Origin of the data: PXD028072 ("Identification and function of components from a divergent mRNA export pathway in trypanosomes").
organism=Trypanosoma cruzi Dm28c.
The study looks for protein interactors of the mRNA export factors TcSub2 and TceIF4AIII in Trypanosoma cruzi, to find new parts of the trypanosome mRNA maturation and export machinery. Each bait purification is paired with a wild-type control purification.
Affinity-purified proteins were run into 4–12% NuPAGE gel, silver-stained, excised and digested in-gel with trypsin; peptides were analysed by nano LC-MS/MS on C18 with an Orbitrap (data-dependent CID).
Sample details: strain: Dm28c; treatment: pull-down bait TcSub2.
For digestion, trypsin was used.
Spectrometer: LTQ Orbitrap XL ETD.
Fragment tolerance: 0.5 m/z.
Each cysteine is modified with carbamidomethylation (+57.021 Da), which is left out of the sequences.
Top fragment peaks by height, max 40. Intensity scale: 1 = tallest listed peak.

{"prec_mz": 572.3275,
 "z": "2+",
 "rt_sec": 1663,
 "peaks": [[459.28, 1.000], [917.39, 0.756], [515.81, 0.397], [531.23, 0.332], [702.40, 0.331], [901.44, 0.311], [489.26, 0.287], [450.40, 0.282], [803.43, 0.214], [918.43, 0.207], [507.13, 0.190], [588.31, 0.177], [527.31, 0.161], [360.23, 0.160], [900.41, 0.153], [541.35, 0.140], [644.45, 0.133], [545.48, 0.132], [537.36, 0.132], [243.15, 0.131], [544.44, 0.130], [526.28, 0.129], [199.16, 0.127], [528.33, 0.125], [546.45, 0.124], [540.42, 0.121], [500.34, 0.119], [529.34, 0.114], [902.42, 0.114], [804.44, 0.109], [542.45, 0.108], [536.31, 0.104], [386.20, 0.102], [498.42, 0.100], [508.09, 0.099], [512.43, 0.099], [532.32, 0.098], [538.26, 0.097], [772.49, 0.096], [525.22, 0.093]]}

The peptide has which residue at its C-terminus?
Residue: arginine (R).

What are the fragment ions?
360.23: y3; 489.26: y4; 588.31: y5; 702.40: y6; 803.43: y7; 917.39: y8; 459.28: y8^2; 515.81: y9^2; 900.41: y8-17; 199.16: a2; 804.44: y7 iso1; 918.43: y8 iso1

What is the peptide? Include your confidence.
LLNTNVEGKR
ID confidence: 99%
Runners-up: n/a

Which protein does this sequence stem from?
Putative 40S ribosomal protein S18 (C3747_73g46, A0A2V2VNS9), residues 16 to 25.

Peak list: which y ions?
y3, y4, y5, y6, y7, y8 and y9.

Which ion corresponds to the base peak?
The ion observed at m/z 459.28 is y8^2. It represents the last 8 residues (NTNVEGKR), charge 2+.

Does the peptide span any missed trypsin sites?
Cleavage was missed after K9, for a total of 1.